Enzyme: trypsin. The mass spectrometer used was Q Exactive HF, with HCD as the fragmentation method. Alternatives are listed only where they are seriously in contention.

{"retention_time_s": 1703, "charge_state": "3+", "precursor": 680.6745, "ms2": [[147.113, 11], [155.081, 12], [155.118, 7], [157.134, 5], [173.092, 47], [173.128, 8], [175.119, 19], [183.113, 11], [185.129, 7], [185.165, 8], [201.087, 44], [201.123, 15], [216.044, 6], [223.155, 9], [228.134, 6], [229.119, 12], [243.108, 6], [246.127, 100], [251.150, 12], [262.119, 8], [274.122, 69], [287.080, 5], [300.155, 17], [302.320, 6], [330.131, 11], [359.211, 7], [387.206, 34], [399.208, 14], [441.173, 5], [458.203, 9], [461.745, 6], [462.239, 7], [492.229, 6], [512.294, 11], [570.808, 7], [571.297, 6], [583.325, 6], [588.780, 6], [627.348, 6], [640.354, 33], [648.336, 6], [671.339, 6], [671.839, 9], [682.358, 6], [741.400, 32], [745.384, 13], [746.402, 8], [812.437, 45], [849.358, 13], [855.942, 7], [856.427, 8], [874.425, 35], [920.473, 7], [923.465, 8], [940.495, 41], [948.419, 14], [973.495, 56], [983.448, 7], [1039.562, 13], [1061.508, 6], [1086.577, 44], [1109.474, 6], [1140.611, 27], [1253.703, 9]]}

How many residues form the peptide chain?
It contains 19 residues.

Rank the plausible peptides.
AEESNQQITVQATGALSHR (secure, 99%)

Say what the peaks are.
y1 = 175.12, y3 = 399.21, y4 = 512.29, y5 = 583.33, y6 = 640.35, y7 = 741.40, y8 = 812.44, y9 = 940.50, y10 = 1039.56, y11 = 1140.61, y11^2 = 570.81, y12 = 1253.70, y12^2 = 627.35, y16^2 = 855.94, y17^2 = 920.47, b2 = 201.09, b3 = 330.13, y9-NH3 = 923.47, y9-H2O^2 = 461.75, y9-NH3^2 = 462.24, y14-H2O^2 = 746.40, b9-H2O = 983.45, a2 = 173.09

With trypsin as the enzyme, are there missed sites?
None.